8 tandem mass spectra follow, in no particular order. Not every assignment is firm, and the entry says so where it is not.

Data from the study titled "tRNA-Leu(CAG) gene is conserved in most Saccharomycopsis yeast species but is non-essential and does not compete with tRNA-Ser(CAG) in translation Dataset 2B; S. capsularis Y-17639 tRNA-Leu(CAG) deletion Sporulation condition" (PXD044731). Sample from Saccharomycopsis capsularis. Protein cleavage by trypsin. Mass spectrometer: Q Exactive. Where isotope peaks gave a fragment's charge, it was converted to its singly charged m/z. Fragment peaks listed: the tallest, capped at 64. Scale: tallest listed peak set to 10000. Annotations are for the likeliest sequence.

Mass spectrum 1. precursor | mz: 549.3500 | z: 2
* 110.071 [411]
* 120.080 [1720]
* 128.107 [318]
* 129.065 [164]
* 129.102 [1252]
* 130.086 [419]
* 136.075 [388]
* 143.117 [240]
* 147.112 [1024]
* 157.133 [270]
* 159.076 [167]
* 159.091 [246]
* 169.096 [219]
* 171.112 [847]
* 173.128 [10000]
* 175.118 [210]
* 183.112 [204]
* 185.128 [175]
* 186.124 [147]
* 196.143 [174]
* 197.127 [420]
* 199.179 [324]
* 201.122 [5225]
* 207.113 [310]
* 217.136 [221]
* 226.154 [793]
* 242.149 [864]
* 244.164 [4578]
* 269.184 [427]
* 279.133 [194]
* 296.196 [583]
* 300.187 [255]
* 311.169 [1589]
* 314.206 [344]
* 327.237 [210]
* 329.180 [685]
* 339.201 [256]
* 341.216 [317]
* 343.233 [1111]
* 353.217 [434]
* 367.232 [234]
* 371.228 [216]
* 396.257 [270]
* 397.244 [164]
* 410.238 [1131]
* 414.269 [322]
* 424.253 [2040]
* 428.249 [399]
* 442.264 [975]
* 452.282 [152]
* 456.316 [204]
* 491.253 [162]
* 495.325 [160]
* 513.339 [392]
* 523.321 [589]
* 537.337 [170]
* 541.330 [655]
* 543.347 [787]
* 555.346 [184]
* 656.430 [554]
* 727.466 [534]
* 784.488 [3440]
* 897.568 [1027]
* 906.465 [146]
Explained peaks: {"147.112": "y1", "244.164": "y2", "543.347": "y5", "656.430": "y6", "727.466": "y7", "897.568": "y9", "201.122": "b2", "300.187": "b3", "371.228": "b4", "442.264": "b5", "555.346": "b6", "129.102": "y1-H2O", "130.086": "y1-NH3", "226.154": "y2-H2O", "183.112": "b2-H2O", "353.217": "b4-H2O", "424.253": "b5-H2O", "537.337": "b6-H2O", "173.128": "a2", "343.233": "a4", "414.269": "a5", "143.117": "int(VA-CO)", "157.133": "int(AI-CO)", "171.112": "int(VA)", "185.128": "int(AI)", "242.149": "int(VAA)", "397.244": "int(LVSP)"}
Interpretation: VTVAAILVSPK
Match confidence: fairly high
Close rivals: none found

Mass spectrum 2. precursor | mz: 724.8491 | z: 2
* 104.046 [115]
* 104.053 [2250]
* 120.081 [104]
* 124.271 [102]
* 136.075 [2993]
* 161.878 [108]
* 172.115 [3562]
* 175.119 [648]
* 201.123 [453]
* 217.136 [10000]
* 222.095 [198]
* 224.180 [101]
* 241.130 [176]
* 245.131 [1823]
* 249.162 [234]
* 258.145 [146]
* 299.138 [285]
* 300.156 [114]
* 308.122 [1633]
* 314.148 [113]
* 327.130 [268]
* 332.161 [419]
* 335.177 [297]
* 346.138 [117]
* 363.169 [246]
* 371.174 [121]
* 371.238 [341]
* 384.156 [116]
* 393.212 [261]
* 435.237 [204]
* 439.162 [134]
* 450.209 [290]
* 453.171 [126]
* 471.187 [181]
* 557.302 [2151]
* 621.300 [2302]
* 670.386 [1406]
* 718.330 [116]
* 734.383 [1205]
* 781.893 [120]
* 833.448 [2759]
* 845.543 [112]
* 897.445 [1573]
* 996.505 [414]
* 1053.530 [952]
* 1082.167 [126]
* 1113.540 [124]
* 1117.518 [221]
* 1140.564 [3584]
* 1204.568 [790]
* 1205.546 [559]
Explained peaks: {"175.119": "y1", "621.300": "y5", "734.383": "y6", "897.445": "y7", "1117.518": "y9", "1204.568": "y10", "245.131": "b2", "332.161": "b3", "557.302": "y5-CH4SO", "670.386": "y6-CH4SO", "833.448": "y7-CH4SO", "996.505": "y8-CH4SO", "1053.530": "y9-CH4SO", "1140.564": "y10-CH4SO", "314.148": "b3-H2O", "371.174": "b4-H2O", "217.136": "a2", "201.123": "int(IS)", "258.145": "int(ISG)", "299.138": "int(YY-CO)", "300.156": "int(GE(+14.02)V)", "308.122": "int(SGY)", "327.130": "int(YY)", "384.156": "int(GYY)", "471.187": "int(SGYY)", "104.053": "imm. M", "136.075": "imm. Y"}
Interpretation: MISGYYLGE(+14.02)VM(+15.99)R
Match confidence: medium
Close rivals: MISGYYLGEVM(+15.99)R(+14.02) (very low)
These differ only in where the modification sits.

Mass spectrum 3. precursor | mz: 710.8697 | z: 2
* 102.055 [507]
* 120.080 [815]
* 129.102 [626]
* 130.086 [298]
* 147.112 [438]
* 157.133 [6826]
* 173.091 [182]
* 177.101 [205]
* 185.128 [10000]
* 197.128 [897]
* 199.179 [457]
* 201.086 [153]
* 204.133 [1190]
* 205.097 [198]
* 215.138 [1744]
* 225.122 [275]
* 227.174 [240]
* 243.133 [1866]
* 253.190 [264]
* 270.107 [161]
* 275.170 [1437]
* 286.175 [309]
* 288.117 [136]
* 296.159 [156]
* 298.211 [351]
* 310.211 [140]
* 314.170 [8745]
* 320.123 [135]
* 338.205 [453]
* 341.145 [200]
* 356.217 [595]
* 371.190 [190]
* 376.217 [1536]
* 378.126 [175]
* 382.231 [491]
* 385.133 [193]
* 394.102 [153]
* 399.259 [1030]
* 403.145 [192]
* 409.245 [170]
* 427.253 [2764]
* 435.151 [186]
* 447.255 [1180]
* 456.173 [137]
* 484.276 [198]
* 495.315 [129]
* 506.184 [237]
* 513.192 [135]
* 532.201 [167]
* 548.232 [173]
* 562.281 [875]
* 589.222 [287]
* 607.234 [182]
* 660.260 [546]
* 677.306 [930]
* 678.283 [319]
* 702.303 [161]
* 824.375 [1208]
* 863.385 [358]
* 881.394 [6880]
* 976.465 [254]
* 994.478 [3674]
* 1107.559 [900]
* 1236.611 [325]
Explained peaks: {"881.394": "y7", "994.478": "y8", "1107.559": "y9", "1236.611": "y10", "185.128": "b2", "314.170": "b3", "427.253": "b4", "863.385": "y7-H2O", "976.465": "y8-H2O", "296.159": "b3-H2O", "409.245": "b4-H2O", "157.133": "a2", "286.175": "a3", "399.259": "a4", "197.128": "int(LT-H2O)", "199.179": "int(IL-CO)", "215.138": "int(LT)", "225.122": "int(LE-H2O)", "227.174": "int(IL)", "243.133": "int(LE)", "338.205": "int(LEI-H2O)", "356.217": "int(LEI)", "102.055": "imm. E"}
Interpretation: ALEILTEIDPIR with a calcium ion in place of two protons (+37.947 Da); the site is not settled
Match confidence: low
Close rivals: none found

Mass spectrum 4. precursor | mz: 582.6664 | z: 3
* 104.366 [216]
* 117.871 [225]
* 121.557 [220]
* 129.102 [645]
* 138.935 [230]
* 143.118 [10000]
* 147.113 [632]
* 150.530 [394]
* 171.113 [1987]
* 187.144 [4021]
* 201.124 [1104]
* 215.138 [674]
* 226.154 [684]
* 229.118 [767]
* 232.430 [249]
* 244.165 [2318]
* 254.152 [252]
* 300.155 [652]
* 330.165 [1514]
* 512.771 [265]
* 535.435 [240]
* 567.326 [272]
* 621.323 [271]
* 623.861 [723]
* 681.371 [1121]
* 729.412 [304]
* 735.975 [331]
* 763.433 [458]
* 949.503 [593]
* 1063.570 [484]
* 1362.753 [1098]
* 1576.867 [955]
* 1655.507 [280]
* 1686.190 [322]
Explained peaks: {"147.113": "y1", "244.165": "y2", "621.323": "y5", "763.433": "y6", "949.503": "y7", "567.326": "y9 2+", "623.861": "y10 2+", "681.371": "y11 2+", "171.113": "b2", "129.102": "y1-H2O", "226.154": "y2-H2O", "229.118": "y4-NH3 2+", "729.412": "y12-NH3 2+", "254.152": "b3-H2O", "143.118": "a2", "187.144": "int(IT-CO)", "215.138": "int(IT)", "300.155": "int(DIA)", "330.165": "int(TID)"}
Interpretation: GITIDIALWK(+14.02)FETPK
Match confidence: fairly high
Close rivals: none found

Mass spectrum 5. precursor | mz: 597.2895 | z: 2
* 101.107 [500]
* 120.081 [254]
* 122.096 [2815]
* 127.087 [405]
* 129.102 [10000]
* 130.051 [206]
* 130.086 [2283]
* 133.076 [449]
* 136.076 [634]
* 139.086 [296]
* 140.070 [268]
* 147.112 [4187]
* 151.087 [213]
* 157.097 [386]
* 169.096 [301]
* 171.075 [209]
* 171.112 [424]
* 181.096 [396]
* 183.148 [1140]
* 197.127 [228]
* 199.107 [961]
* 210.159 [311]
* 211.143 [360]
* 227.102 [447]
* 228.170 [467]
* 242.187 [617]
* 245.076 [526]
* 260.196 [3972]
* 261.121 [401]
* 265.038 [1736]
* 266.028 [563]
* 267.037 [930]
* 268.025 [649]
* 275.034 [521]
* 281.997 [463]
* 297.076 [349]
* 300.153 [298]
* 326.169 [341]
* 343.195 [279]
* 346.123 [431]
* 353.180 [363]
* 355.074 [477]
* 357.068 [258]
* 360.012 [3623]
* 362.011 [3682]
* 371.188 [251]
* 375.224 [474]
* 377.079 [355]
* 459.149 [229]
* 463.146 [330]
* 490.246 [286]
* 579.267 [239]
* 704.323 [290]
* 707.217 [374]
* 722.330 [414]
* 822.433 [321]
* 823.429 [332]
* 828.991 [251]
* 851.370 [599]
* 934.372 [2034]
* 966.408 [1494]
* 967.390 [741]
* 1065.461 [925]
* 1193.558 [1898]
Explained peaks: {"147.112": "y1", "260.196": "y2", "375.224": "y3", "490.246": "y4", "722.330": "y6", "851.370": "y7", "966.408": "y8", "1065.461": "y9", "228.170": "b2", "343.195": "b3", "704.323": "b6", "934.372": "b8", "129.102": "y1-H2O", "130.086": "y1-NH3", "242.187": "y2-H2O", "210.159": "b2-H2O", "211.143": "b2-NH3", "326.169": "b3-NH3", "101.107": "a1", "1193.558": "prec", "346.123": "int(DET)", "463.146": "int(TMDD)"}
Interpretation: KVDETMDDIK
Match confidence: high
Close rivals: none found

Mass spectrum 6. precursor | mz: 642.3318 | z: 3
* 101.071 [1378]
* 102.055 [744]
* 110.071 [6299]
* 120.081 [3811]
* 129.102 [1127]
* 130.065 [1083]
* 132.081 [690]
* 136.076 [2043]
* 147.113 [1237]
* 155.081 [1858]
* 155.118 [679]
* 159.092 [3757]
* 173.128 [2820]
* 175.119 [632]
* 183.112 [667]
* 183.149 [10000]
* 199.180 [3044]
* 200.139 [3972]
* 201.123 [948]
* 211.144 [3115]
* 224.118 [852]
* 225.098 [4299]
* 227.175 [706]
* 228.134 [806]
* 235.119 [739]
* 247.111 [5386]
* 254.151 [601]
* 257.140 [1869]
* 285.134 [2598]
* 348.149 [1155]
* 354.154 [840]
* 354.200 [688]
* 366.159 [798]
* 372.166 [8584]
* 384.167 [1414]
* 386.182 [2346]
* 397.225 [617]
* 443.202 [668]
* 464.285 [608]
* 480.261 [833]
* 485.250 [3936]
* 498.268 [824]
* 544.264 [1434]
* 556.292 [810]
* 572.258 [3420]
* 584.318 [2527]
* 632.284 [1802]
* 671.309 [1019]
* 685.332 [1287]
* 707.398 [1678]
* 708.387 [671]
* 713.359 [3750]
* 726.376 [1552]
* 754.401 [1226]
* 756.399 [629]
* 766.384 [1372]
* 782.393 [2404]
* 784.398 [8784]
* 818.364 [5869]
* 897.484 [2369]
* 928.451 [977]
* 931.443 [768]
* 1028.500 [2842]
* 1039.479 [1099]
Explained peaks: {"247.111": "y2", "384.167": "y3", "632.284": "y5", "818.364": "y6", "931.443": "y7", "1028.500": "y8", "225.098": "b2", "372.166": "b3", "485.250": "b4", "584.318": "b5", "713.359": "b6", "784.398": "b7", "897.484": "b8", "366.159": "y3-H2O", "354.154": "b3-H2O", "766.384": "b7-H2O", "756.399": "a7", "183.149": "int(LP-CO)", "211.144": "int(LP)", "235.119": "int(HP)", "257.140": "int(HF-CO)", "285.134": "int(HF)", "386.182": "int(TFH)", "397.225": "int(PIW)", "498.268": "int(PIWT)", "572.258": "int(WTFH)", "782.393": "int(PIWTFH)", "102.055": "imm. E", "110.071": "imm. H", "120.081": "imm. F", "159.092": "imm. W"}
Interpretation: SHFIVEALPIWTFHPM
Match confidence: high
Close rivals: none found

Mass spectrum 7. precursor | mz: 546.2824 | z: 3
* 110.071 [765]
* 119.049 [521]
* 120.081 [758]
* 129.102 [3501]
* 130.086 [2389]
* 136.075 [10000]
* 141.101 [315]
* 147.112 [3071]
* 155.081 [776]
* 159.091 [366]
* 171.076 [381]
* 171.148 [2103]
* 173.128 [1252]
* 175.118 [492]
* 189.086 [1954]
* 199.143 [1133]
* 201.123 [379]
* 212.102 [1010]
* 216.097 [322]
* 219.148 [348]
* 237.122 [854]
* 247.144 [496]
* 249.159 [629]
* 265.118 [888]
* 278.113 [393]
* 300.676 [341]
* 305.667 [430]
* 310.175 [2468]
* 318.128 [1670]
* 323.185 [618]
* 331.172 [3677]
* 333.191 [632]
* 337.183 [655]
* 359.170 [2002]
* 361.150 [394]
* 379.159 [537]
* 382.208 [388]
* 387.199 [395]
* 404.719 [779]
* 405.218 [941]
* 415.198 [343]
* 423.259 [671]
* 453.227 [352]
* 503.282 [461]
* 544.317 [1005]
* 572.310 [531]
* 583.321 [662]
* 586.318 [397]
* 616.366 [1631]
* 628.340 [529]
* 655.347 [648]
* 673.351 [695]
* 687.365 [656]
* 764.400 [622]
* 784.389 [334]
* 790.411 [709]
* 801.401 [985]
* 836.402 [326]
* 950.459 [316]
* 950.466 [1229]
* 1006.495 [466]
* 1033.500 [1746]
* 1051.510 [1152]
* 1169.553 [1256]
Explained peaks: {"147.112": "y1", "310.175": "y2", "423.259": "y3", "586.318": "y4", "687.365": "y5", "801.401": "y6", "572.310": "b4", "673.351": "b5", "337.183": "b5 2+", "950.466": "b7", "1051.510": "b8", "129.102": "y1-H2O", "130.086": "y1-NH3", "784.389": "y6-NH3", "655.347": "b5-H2O", "1033.500": "b8-H2O", "544.317": "a4", "216.097": "int(NT)", "237.122": "int(TY-CO)", "265.118": "int(TY)", "278.113": "int(YN)", "361.150": "int(TYN-H2O)", "379.159": "int(TYN)", "136.075": "imm. Y"}
Interpretation: TRK(+57.02)ETYNTYIYK
Match confidence: medium
Close rivals: none found

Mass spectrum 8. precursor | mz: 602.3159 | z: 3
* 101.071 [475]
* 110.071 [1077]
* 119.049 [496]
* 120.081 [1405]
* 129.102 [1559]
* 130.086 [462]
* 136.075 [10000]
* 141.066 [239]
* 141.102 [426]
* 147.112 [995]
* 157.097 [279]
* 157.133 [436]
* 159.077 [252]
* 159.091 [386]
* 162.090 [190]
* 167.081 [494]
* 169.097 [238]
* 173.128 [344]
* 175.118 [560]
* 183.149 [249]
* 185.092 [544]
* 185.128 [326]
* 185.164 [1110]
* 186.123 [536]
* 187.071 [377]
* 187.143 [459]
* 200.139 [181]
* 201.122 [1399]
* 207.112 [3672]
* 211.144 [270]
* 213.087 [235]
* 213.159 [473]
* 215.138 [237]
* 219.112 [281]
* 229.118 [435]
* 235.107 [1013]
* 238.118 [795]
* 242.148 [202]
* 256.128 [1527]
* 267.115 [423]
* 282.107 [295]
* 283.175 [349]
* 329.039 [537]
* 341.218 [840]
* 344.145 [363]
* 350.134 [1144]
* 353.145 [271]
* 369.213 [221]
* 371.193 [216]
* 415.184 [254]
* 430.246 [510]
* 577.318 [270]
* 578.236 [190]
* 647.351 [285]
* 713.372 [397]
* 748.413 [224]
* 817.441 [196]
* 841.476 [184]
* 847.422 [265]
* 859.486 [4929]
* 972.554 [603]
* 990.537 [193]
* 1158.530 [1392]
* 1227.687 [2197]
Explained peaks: {"147.112": "y1", "577.318": "y5", "859.486": "y7", "430.246": "y7 2+", "972.554": "y8", "1227.687": "y11", "235.107": "b2", "350.134": "b3", "578.236": "b5", "129.102": "y1-H2O", "130.086": "y1-NH3", "841.476": "y7-H2O", "207.112": "a2", "141.066": "int(SA-H2O)", "157.097": "int(PS-CO)", "157.133": "int(AL-CO)", "159.077": "int(SA)", "167.081": "int(PS-H2O)", "173.128": "int(SL-CO)", "183.149": "int(LP-CO)", "185.092": "int(PS)", "185.128": "int(AL)", "187.071": "int(AD)", "201.122": "int(SL)", "211.144": "int(LP)", "213.087": "int(DP)", "229.118": "int(DL)", "238.118": "int(PSA-H2O)", "256.128": "int(PSA)", "283.175": "int(PK(+57.02))", "344.145": "int(DLD)", "369.213": "int(PSAL)", "136.075": "imm. Y"}
Interpretation: YADLDPSALPK(+57.02)TESLK
Match confidence: low
Close rivals: none found